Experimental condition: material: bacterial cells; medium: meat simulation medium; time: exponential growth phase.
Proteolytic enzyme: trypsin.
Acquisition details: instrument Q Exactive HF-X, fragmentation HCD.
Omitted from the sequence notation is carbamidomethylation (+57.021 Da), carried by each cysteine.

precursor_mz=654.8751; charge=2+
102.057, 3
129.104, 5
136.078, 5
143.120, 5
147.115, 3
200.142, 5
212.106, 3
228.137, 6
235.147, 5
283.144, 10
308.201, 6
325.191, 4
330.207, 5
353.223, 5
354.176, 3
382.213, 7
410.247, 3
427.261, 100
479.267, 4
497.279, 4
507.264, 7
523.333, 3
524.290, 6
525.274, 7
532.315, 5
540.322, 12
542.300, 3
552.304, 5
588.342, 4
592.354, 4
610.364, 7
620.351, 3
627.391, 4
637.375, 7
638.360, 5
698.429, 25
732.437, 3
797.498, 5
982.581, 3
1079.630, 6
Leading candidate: ASAPGQVPIAELR [90%]
Modifications: none
Intensity explained: 18%
Bond coverage: 4 of 12
Neutral mass: 1307.736 Da
Residues whose order the peaks leave open: A1-A3, G5-Q6, P8-R13
Ions assigned:
102.057  imm E
212.106  b3-H2O+
540.322  y10++
698.429  y6+
797.498  y7+
982.581  y9+
1079.630  y10+